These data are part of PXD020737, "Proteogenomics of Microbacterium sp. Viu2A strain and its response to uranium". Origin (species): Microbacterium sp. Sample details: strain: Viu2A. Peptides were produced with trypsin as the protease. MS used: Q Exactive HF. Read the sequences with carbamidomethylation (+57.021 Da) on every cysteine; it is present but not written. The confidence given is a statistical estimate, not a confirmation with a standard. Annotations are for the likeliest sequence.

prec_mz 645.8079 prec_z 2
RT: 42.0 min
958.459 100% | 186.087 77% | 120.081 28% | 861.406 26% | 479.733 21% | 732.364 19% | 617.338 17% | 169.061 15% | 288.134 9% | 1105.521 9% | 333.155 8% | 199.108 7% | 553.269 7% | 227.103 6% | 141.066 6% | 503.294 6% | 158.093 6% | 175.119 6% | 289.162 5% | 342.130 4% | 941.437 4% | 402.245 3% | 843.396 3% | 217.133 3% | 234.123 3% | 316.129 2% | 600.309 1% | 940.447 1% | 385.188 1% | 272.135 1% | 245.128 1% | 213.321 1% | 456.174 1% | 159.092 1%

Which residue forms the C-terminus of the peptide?
That is arginine (R).

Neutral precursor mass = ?
Mass (neutral) 1289.601 Da, computed as (m/z − 1.00728) × 2.

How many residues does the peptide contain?
11 residues.

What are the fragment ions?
[(120.081, "immonium F"), (158.093, "a2"), (169.061, "b2-NH3"), (175.119, "y1"), (186.087, "b2"), (199.108, "int. PE-CO"), (217.133, "int. FP-CO"), (227.103, "int. PE"), (245.128, "int. FP"), (272.135, "y2-NH3"), (289.162, "y2"), (316.129, "b3-NH3"), (333.155, "b3"), (342.130, "int. PED"), (402.245, "y3"), (456.174, "int. PEDN"), (479.733, "y8++"), (503.294, "y4"), (553.269, "y9++"), (600.309, "y5-NH3"), (617.338, "y5"), (732.364, "y6"), (843.396, "y7-H2O"), (861.406, "y7"), (940.447, "y8-H2O"), (941.437, "y8-NH3"), (958.459, "y8"), (1105.521, "y9")]

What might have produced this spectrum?
ANFPEDNTINR - 99%

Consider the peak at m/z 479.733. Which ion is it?
Peak at m/z 479.733, assigned y8++: the last 8 residues (PEDNTINR), charge 2+.

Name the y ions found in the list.
y1, y2, y3, y4, y5, y6, y7, y8 and y9.

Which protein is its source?
DNA-directed RNA polymerase subunit beta' (rpoC, A0AAJ5VCT3, Microbacterium maritypicum), residues 774 to 784.

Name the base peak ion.
Identity of m/z 958.459: y8 - the last 8 residues (PEDNTINR), charge 1+.